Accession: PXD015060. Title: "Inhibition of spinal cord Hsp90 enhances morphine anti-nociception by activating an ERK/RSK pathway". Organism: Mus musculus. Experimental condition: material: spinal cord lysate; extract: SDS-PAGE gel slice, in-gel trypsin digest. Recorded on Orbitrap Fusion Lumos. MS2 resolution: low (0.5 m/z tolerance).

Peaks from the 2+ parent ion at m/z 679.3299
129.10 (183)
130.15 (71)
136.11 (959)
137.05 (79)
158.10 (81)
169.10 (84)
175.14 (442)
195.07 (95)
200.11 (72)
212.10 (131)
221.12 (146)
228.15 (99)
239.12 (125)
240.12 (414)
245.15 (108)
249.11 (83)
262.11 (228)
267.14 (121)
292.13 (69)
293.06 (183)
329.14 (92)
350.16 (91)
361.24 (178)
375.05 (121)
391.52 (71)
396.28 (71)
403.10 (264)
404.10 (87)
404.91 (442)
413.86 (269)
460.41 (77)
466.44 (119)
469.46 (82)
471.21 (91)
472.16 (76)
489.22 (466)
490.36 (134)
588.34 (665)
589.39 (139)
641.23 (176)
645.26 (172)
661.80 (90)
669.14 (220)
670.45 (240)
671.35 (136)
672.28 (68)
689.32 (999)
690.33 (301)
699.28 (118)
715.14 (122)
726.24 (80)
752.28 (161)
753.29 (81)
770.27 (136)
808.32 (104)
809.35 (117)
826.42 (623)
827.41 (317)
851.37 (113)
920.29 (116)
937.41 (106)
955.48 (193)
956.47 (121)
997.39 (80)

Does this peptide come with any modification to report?
Yes. Modification entry: ammonia loss on the N-terminus.

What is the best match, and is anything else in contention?
(-17.03)-QQYEHTVQVSR [very strong, 99%]

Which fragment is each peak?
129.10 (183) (unassigned)
130.15 (71) (unassigned)
136.11 (959) (imm(Y))
137.05 (79) (unassigned)
158.10 (81) (y1-NH3)
169.10 (84) (unassigned)
175.14 (442) (y1)
195.07 (95) (unassigned)
200.11 (72) (unassigned)
212.10 (131) (a2)
221.12 (146) (unassigned)
228.15 (99) (unassigned)
239.12 (125) (unassigned)
240.12 (414) (b2)
245.15 (108) (unassigned)
249.11 (83) (unassigned)
262.11 (228) (y2)
267.14 (121) (unassigned)
292.13 (69) (unassigned)
293.06 (183) (unassigned)
329.14 (92) (unassigned)
350.16 (91) (unassigned)
361.24 (178) (y3)
375.05 (121) (a3)
391.52 (71) (unassigned)
396.28 (71) (unassigned)
403.10 (264) (b3)
404.10 (87) (b3 M+1)
404.91 (442) (unassigned)
413.86 (269) (y7++)
460.41 (77) (unassigned)
466.44 (119) (unassigned)
469.46 (82) (unassigned)
471.21 (91) (y4-H2O)
472.16 (76) (unassigned)
489.22 (466) (y4)
490.36 (134) (y4 M+1)
588.34 (665) (y5)
589.39 (139) (y5 M+1)
641.23 (176) (a5)
645.26 (172) (unassigned)
661.80 (90) (unassigned)
669.14 (220) (b5)
670.45 (240) (p-H2O++)
671.35 (136) (unassigned)
672.28 (68) (unassigned)
689.32 (999) (y6)
690.33 (301) (y6 M+1)
699.28 (118) (unassigned)
715.14 (122) (unassigned)
726.24 (80) (unassigned)
752.28 (161) (b6-H2O)
753.29 (81) (unassigned)
770.27 (136) (b6)
808.32 (104) (unassigned)
809.35 (117) (y7-NH3)
826.42 (623) (y7)
827.41 (317) (y7 M+1)
851.37 (113) (b7-H2O)
920.29 (116) (unassigned)
937.41 (106) (y8-H2O)
955.48 (193) (y8)
956.47 (121) (y8 M+1)
997.39 (80) (b8)